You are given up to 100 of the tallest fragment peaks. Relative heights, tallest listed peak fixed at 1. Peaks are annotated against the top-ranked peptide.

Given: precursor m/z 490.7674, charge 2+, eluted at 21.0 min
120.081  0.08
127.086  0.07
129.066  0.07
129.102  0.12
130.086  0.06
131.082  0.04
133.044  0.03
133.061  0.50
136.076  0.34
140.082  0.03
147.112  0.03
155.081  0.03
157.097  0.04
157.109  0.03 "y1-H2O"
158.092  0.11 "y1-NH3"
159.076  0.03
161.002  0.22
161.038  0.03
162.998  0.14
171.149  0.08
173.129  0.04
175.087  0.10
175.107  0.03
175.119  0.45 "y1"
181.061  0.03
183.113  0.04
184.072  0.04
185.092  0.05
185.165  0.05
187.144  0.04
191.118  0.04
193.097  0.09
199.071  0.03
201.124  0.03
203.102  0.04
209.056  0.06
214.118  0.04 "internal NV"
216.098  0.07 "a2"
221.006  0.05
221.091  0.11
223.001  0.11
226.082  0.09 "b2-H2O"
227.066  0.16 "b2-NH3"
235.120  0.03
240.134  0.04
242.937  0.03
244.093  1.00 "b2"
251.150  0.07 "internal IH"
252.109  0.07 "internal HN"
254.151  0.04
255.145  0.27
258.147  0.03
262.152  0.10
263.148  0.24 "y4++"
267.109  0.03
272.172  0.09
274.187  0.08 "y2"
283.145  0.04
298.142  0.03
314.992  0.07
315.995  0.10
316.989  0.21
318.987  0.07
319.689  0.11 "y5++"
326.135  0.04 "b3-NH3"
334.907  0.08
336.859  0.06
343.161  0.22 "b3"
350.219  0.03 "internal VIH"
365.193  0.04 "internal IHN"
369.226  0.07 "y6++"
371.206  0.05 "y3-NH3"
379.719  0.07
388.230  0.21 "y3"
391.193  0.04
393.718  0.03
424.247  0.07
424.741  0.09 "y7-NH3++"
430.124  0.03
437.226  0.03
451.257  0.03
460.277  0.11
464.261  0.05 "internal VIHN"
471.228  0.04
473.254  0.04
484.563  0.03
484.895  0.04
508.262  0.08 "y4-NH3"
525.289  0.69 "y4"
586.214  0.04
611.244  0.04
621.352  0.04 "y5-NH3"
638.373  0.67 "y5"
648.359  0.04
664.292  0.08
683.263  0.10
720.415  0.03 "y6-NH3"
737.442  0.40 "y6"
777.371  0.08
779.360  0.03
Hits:
- DQVIHNVR	very strong, 99%
Monoisotopic mass: 979.5199 Da
Share of listed intensity explained: 50%
Backbone bonds with an ion: 6 of 7
Source protein: Inosine/uridine-preferring nucleoside hydrolase domain-containing protein (PTSG_03411, F2U544)

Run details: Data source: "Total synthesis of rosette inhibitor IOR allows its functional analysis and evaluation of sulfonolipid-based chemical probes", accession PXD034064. enzyme=trypsin.